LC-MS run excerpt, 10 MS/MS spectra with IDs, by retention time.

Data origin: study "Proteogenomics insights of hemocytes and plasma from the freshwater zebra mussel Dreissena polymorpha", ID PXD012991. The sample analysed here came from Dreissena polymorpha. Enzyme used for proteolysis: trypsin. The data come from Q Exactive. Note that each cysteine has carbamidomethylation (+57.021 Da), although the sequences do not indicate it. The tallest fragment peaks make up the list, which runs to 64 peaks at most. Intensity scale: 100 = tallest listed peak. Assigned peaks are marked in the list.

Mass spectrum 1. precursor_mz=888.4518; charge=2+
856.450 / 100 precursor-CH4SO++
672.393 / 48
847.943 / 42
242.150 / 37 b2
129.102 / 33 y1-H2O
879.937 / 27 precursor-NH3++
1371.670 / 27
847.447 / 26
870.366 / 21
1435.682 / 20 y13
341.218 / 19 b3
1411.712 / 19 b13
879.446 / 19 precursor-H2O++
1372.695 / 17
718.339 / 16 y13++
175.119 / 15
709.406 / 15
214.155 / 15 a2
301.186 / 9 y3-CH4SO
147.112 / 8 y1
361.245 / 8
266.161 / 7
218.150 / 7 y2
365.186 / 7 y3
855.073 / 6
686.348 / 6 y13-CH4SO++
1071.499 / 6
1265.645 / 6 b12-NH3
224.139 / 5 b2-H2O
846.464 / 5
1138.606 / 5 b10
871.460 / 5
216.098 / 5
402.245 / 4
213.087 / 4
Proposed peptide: QLVPQRDSTLSGEM(+15.99)AK
Match probability: 90%
Neutral mass: 1774.889 Da
Stretches of unproven order: Q1-L2, P4-L10, S11-E13

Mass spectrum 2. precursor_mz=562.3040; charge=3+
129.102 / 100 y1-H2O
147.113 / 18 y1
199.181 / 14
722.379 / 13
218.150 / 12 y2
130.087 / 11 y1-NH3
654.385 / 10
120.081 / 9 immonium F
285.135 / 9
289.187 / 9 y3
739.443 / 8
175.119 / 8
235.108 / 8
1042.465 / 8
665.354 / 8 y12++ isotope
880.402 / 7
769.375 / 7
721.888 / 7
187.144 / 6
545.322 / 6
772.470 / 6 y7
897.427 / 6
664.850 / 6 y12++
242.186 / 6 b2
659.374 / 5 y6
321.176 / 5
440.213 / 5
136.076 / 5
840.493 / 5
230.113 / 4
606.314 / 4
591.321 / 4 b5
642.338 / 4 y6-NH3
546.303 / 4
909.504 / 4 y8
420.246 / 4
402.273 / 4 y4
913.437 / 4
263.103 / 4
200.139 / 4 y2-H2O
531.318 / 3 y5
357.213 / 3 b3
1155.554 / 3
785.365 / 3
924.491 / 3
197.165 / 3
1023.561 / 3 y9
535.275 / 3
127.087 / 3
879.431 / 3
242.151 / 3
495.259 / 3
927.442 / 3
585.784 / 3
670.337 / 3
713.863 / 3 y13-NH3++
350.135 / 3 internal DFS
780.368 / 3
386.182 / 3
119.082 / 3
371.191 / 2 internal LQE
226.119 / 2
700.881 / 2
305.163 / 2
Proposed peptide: LKDFSANHLQEIAAK
Match probability: 99%
Neutral mass: 1683.890 Da
Stretches of unproven order: L1-K2, F4-S5
Likely co-fragmented peptide: LIQYADVSSK, 2+, precursor 562.30. Ions: y3 321.176, y4 420.246, y5 535.275, y6 606.314, y7 769.375, y8 897.427

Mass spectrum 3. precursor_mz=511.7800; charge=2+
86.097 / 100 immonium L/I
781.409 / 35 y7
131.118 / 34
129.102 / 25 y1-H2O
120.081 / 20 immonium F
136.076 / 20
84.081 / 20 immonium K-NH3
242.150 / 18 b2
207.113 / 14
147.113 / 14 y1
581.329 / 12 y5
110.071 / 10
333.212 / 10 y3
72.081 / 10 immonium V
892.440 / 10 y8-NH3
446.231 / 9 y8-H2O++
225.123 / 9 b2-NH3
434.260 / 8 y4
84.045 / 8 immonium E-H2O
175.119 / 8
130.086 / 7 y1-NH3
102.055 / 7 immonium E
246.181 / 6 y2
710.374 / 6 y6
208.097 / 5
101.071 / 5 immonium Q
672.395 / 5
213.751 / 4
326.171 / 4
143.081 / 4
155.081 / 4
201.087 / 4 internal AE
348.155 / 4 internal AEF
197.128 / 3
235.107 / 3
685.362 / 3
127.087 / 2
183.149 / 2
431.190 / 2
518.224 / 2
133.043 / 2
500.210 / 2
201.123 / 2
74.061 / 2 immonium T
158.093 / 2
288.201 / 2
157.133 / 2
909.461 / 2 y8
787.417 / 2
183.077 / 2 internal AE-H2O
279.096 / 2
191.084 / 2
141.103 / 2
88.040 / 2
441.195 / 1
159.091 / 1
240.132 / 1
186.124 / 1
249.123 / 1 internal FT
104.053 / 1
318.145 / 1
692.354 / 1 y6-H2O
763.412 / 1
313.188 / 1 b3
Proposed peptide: LQAEFTSVK
Match probability: 99%
Neutral mass: 1021.545 Da
Stretches of unproven order: none

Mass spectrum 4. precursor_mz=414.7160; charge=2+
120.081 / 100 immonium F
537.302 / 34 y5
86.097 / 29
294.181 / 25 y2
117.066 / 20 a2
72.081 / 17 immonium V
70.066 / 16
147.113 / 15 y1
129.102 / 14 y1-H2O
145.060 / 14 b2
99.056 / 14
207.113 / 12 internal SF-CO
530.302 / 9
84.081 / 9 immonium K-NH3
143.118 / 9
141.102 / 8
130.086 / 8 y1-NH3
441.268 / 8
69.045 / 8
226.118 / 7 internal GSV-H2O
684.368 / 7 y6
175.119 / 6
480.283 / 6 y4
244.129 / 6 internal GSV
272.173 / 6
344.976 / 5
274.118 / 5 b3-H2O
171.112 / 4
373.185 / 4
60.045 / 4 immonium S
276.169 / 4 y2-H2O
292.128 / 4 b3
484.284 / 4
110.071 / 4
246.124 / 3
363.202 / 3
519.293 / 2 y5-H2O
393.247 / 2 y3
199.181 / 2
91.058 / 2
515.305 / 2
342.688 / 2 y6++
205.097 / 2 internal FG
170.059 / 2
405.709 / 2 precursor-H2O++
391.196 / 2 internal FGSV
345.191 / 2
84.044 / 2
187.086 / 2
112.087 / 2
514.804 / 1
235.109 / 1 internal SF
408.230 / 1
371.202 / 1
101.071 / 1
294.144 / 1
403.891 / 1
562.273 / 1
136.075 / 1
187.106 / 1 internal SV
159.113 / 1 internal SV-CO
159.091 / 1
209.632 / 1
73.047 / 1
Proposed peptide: GSFGSVFK
Match probability: 99%
Neutral mass: 827.417 Da
Stretches of unproven order: G1-S2

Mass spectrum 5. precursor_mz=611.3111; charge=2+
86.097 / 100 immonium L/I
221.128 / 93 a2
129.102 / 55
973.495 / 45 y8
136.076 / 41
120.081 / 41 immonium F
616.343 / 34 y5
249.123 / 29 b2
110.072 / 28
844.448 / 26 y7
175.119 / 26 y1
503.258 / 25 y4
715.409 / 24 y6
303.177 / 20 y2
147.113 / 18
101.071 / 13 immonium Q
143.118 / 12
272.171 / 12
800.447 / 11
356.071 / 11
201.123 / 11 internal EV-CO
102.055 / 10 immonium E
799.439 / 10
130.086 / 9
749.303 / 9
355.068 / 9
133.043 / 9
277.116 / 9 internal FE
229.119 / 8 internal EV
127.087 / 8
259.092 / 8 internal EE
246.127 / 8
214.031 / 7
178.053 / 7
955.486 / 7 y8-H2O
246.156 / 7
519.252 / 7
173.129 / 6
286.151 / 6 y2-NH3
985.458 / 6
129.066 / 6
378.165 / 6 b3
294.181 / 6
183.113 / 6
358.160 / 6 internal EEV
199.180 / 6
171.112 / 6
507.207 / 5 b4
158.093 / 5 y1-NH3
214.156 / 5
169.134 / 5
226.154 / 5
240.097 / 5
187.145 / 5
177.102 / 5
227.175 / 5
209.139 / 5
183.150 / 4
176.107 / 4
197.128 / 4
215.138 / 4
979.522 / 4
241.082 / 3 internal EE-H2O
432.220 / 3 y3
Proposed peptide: TFEEVIAEQR
Match probability: 99%
Neutral mass: 1220.608 Da
Stretches of unproven order: T1-F2

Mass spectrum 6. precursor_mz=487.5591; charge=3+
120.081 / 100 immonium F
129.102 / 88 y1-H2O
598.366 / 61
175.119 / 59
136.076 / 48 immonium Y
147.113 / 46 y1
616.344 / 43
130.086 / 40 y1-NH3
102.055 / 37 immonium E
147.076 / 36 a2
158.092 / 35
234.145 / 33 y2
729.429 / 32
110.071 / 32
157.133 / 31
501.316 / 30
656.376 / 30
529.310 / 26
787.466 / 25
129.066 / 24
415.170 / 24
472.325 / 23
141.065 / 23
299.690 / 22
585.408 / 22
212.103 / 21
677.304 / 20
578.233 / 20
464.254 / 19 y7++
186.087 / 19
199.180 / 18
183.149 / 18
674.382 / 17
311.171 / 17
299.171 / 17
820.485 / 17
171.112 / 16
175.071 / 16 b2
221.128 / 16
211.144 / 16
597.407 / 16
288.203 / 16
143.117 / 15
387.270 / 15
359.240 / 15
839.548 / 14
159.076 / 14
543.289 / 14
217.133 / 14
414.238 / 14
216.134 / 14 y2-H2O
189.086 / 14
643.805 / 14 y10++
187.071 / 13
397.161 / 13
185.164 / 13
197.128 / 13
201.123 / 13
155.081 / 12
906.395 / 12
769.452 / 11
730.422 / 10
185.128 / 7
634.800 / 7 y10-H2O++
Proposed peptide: SSEDDLRNYFSK
Match probability: 90%
Neutral mass: 1459.655 Da
Stretches of unproven order: E3-D5, L6-F10

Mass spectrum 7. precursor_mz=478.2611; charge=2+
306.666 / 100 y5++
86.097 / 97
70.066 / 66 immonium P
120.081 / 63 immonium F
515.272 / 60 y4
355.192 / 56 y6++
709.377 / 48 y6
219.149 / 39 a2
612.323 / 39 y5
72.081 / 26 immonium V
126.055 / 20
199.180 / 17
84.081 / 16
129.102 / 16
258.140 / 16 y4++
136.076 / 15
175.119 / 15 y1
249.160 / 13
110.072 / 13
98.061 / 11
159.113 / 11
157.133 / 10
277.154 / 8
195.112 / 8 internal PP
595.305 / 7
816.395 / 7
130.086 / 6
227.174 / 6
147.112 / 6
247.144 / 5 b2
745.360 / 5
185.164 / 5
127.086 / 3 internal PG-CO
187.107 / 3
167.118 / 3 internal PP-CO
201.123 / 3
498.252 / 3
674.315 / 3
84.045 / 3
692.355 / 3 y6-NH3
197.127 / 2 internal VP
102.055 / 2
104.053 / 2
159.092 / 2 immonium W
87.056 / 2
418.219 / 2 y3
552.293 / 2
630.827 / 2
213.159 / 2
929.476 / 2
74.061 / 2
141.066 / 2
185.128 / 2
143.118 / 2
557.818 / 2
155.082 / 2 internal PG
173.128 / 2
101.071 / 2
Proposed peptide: FVPPPGWR
Match probability: 98%
Neutral mass: 954.508 Da
Stretches of unproven order: F1-V2, G6-W7

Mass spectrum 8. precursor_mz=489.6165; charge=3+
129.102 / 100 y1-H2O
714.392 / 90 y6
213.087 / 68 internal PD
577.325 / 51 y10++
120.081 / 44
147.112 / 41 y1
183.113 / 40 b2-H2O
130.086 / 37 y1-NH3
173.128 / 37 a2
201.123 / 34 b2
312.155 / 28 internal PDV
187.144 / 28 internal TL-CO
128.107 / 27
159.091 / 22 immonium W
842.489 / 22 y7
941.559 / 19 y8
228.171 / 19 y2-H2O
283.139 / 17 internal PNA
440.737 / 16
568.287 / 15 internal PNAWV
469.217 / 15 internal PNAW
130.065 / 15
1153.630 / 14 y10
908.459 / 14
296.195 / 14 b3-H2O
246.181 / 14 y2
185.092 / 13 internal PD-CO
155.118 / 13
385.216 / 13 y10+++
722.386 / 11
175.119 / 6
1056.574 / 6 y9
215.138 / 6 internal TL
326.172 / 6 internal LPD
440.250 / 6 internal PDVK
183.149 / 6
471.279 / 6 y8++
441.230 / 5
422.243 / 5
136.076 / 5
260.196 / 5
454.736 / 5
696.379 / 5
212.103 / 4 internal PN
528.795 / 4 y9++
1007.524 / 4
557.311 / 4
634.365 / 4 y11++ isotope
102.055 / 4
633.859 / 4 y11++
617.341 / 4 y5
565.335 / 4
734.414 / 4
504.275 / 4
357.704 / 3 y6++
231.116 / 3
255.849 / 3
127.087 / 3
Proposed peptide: VTLPDVKPNAWVK
Match probability: 99%
Neutral mass: 1465.828 Da
Stretches of unproven order: V1-T2, N9-W11

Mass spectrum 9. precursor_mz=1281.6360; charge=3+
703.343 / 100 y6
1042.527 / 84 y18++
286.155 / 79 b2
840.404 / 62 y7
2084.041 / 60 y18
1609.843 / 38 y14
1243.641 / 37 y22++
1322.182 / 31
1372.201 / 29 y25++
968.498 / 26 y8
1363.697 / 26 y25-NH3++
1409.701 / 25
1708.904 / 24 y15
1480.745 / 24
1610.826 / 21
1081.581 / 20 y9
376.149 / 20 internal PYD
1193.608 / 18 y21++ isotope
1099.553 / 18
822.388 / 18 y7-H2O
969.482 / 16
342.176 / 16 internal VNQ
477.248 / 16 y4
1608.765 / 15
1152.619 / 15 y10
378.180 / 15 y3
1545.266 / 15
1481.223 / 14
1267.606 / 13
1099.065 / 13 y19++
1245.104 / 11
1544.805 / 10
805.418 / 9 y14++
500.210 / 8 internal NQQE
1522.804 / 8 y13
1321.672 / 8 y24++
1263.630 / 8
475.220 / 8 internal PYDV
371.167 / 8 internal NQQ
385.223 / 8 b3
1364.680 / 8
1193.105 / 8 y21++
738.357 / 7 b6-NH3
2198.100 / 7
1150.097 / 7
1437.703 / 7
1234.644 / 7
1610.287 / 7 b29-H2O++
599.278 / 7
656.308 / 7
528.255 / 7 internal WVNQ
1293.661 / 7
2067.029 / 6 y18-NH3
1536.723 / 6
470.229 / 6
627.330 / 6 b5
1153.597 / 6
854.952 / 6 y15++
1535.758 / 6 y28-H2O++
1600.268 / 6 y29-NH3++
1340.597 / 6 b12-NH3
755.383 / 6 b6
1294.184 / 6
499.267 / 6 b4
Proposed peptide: VWVNQQESETGVTSTLPYDVSIEQALKHPEVCAK
Match probability: 99%
Neutral mass: 3841.886 Da
Stretches of unproven order: V1-W2, E7-E9, G11-V12, S14-T15, P17-D19, I22-Q24, P29-E30, C32-K34

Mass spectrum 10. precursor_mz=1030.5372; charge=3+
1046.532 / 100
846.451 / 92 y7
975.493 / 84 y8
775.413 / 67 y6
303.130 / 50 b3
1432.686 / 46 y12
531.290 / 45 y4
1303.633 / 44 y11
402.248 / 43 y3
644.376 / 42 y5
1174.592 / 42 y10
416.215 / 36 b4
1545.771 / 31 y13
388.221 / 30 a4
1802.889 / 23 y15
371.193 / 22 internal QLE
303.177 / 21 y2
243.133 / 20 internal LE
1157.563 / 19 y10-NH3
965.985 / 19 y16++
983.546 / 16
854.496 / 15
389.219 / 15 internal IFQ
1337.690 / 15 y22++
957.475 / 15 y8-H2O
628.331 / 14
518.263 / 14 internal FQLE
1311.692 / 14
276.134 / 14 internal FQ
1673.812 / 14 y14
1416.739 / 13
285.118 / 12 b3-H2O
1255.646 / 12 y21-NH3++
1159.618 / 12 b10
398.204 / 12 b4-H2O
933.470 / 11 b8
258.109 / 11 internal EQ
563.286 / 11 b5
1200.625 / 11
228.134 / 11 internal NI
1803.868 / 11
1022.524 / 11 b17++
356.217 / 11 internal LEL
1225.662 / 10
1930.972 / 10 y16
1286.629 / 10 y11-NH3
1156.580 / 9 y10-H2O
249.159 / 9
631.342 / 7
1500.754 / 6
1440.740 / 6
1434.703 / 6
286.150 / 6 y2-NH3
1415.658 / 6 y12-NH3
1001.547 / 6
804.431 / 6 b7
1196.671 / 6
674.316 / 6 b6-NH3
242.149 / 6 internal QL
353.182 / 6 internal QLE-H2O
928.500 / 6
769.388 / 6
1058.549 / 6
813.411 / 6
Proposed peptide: TSNIFQLELLKEQLEEQAEAMLEVQR
Match probability: 99%
Neutral mass: 3088.590 Da
Stretches of unproven order: T1-N3, Q6-L7, Q25-R26